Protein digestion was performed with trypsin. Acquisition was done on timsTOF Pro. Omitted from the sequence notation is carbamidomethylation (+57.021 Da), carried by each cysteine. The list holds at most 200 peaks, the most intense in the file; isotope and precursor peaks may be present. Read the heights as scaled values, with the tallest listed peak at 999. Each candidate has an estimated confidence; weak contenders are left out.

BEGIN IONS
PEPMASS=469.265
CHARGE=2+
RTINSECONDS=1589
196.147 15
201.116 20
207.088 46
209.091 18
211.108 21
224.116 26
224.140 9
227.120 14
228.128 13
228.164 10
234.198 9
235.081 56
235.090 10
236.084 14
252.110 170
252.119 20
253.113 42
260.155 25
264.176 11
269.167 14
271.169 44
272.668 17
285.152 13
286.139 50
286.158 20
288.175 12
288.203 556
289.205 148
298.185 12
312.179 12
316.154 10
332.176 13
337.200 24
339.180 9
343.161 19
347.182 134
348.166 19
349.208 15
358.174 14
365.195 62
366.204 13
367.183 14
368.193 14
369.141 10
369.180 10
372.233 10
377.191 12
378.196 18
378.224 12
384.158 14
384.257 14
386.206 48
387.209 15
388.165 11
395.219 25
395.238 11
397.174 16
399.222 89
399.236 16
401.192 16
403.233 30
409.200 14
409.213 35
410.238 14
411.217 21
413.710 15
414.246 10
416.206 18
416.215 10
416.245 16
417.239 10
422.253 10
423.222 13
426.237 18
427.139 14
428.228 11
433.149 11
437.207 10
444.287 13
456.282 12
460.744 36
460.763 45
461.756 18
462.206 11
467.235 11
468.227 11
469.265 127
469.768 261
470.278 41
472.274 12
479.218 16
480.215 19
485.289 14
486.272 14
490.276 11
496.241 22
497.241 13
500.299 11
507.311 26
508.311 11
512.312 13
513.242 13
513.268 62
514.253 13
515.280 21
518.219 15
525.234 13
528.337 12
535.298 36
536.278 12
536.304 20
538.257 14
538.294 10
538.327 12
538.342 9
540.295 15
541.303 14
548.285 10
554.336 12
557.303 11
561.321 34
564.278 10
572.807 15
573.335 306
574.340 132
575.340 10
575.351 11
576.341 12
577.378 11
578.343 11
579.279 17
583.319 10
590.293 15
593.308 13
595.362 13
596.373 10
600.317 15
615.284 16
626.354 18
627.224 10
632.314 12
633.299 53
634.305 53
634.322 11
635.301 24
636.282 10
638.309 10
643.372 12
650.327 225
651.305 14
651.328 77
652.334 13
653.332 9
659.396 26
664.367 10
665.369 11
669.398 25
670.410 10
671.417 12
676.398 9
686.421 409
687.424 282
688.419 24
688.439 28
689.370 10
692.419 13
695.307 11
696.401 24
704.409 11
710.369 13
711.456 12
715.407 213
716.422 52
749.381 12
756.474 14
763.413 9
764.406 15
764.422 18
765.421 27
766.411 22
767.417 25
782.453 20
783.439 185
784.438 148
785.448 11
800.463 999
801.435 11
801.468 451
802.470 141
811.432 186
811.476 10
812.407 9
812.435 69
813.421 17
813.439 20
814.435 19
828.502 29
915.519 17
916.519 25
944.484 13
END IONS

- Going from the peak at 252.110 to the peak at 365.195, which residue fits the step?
  Gap of 113.085 observed, consistent with residue mass 113.084 for leucine or isoleucine (L/I).

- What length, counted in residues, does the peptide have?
  Peptide length = 8 residues.

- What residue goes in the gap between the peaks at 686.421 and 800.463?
  Measured gap 114.042 versus residue mass 114.043: a match to asparagine (N).

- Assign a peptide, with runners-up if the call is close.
  HNLGLDIR
Match probability: 99%

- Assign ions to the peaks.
  800.463 [y7], 288.203 [y2], 801.468 [y7 isotope], 686.421 [y6], 573.335 [y5], 687.424 [y6 isotope], 650.327 [b6], 783.439 [y7-NH3], 252.110 [b2], 784.438 [y7-NH3 isotope], 289.205 [y2 isotope], 802.470 [y7 2nd isotope], 347.182 [b3-H2O], 574.340 [y5 isotope], 469.265 [p(2+)], 399.222 [int(LGLD)], 651.328 [b6 isotope], 365.195 [b3], 235.081 [b2-NH3], 633.299 [b6-NH3], 286.139 [int(GLD)], 386.206 [y3-NH3], 253.113 [b2 isotope], 535.298 [b5], 403.233 [y3], 224.116 [a2], 669.398 [y6-NH3], 337.200 [a3], 782.453 [y7-H2O], 536.304 [b5 isotope], 348.166 [b3-NH3], 387.209 [y3-NH3 isotope], 236.084 [b2-NH3 isotope], 652.334 [b6 2nd isotope], 632.314 [b6-H2O], 785.448 [y7-NH3 2nd isotope], 575.340 [y5 2nd isotope], 653.332 [b6 3rd isotope], 763.413 [b7]

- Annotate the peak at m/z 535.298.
  The signal at m/z 535.298 corresponds to b5, namely the first 5 residues (HNLGL), charge 1+.